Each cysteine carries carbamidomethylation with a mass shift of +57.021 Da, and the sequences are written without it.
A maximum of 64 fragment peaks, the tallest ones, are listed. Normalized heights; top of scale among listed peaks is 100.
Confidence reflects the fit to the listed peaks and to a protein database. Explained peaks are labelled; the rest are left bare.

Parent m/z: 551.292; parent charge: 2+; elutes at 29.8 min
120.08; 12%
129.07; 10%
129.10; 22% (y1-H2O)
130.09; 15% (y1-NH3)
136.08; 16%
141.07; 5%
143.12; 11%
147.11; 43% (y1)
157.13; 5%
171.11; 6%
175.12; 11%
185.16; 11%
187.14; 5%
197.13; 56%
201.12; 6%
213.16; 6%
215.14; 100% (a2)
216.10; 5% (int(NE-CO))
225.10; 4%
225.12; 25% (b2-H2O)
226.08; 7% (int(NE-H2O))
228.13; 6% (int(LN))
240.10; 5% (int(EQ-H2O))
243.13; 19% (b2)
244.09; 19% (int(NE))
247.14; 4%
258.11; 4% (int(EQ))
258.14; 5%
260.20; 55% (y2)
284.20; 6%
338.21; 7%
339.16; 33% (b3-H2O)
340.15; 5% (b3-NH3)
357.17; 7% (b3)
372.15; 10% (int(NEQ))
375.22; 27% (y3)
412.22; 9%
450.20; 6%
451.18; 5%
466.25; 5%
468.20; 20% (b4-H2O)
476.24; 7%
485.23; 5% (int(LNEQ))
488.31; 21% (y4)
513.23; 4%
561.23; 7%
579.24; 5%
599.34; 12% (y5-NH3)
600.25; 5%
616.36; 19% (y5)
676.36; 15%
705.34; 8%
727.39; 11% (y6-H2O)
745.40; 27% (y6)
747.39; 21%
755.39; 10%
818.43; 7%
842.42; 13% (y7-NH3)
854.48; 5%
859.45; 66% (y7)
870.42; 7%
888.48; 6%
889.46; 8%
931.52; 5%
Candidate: ELNEQLDIK (0.99)
Modified residues: none
Chemical formula: C47H80N12O18
Monoisotopic mass: 1100.5714 Da
Matched intensity: 65%
Bonds covered: 7 of 8
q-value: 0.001

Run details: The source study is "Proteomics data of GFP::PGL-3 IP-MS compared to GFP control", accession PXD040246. The sample was obtained from Caenorhabditis elegans. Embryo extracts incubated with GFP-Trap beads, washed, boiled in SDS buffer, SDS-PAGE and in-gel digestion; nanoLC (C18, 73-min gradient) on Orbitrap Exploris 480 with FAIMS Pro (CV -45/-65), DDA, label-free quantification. Experimental condition: material: embryos; treatment: heat stress (26 °C); extract: GFP-Trap immunoprecipitation. Enzyme used for proteolysis: trypsin. Instrument and fragmentation method: Orbitrap Exploris 480, HCD.